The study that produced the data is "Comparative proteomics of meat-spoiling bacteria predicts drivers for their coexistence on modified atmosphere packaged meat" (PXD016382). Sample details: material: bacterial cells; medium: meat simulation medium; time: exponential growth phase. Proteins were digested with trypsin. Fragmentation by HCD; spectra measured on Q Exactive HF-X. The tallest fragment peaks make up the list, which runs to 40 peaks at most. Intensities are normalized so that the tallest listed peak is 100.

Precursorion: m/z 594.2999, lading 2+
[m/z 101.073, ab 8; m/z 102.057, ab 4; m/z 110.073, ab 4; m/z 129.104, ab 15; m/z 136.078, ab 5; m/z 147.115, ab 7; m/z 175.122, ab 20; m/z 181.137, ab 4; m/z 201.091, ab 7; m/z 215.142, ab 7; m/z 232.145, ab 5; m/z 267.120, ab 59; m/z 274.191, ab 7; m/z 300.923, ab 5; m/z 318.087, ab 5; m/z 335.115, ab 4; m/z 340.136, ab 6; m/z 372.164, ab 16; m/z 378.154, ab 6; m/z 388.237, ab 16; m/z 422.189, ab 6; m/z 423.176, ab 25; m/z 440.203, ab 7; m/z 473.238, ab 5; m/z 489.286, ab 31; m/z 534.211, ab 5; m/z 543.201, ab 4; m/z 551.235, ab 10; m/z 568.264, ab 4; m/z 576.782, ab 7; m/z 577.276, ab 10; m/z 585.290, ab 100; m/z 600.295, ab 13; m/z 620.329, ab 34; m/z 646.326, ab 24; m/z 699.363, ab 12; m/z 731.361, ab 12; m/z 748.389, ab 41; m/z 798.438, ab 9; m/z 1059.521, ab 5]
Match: EIM[+15.9949]VVSNHSR, strong, 90%
PTMs: oxidation on M3
Precursor mass error: +7.4 ppm
Intensity explained: 16%
Bonds covered: 5 of 9
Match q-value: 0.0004
Protein: Mechanosensitive ion channel family protein (mscT, A0A291BZ52)
Residues the ladder does not order: E1-I2, S6-S9
Peak labels:
mz,ion
102.057,a(1)
110.073,immonium H
175.122,y(1)
215.142,a(2)
372.164,b(3)-H2O
473.238,y(8)²⁺
600.295,y(5)
699.363,y(6)
798.438,y(7)